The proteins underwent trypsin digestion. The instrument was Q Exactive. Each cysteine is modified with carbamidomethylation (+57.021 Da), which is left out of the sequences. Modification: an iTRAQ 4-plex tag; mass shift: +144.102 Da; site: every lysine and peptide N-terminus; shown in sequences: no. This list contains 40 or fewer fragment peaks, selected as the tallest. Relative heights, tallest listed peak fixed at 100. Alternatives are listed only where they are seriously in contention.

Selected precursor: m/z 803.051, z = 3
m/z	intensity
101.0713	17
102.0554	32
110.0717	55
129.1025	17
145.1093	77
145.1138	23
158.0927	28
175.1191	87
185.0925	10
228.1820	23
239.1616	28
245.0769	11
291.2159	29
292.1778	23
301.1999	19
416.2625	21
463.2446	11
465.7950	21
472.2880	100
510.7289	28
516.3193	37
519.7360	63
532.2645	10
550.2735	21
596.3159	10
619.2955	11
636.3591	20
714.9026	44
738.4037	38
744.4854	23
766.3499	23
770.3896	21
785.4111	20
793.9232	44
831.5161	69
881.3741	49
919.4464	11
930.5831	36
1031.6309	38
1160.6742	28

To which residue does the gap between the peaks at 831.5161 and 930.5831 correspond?
They sit 99.0670 apart, and that matches valine (V) (residue mass 99.0684).

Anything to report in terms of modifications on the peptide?
Yes. To report: phosphorylation on S9.

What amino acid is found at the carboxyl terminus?
Arginine, i.e. R.

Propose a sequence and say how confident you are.
1. FNGSSEDAS[Phospho]QETVSKPSLR, 99%

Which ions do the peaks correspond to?
472.2880 is y4 | 175.1191 is y1 | 145.1093 is tag ion | 831.5161 is y6 | 881.3741 is b7 | 714.9026 is y12-H3PO4 2+ | 1031.6309 is y8 | 516.3193 is y8 2+ | 930.5831 is y7 | 102.0554 is imm(E) | 1160.6742 is y9 | 158.0927 is y1-NH3 | 766.3499 is b6 | 744.4854 is y5 | 292.1778 is b1 | 465.7950 is y7 2+ | 416.2625 is y6 2+ | 550.2735 is b4 | 770.3896 is parent-H3PO4 3+ | 636.3591 is y10-NH3 2+ | 101.0713 is imm(Q) | 619.2955 is b5-H2O | 245.0769 is internal ED | 463.2446 is b3 | 919.4464 is b15-H3PO4 2+ | 532.2645 is b4-H2O | 185.0925 is internal PS

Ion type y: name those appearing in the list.
y1, y4, y5, y6, y7, y8 and y9.

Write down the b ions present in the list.
b1, b3, b4, b6 and b7.